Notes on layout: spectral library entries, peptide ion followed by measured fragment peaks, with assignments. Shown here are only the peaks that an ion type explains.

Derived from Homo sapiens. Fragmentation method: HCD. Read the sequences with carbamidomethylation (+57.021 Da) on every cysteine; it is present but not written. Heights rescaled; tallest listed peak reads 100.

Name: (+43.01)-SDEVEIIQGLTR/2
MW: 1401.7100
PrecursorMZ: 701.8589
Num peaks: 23
101.071 8 imm Q
102.055 17 imm E
143.118 6 int(GL-CO)
171.112 6 int(GL)
175.119 21 y1
201.123 15 int(EV-CO)
215.138 9 int(LT)
228.061 29 b2-H2O
229.117 21 int(EV)
245.076 25 int(DE)
246.071 11 b2
276.166 15 y2
347.121 7 a3
375.113 73 b3
446.271 38 y4
474.182 33 b4
557.305 8 y5-NH3
574.330 39 y5
603.224 25 b5
687.413 61 y6
800.497 48 y7
929.539 100 y8
1028.608 29 y9
Probability: 99%

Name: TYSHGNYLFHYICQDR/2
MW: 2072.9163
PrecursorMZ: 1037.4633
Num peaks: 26
101.071 21 imm Q
110.071 100 imm H
120.081 41 imm F
136.076 26 imm Y
175.119 84 y1
225.099 12 int(SH)
237.123 25 a2
265.118 12 b2
472.196 13 int(HGNY)
578.232 43 y4
660.270 10 b6
691.316 38 y5
793.368 25 y12++
823.339 23 b7
854.378 52 y6
861.892 37 y13++
905.413 38 y14++
936.422 23 b8
991.441 74 y7
1028.462 10 prec-H2O++
1138.511 72 y8
1251.596 41 y9
1414.643 11 y10
1528.680 9 y11
1585.728 42 y12
1586.726 49 y12 isotope
Probability: 99%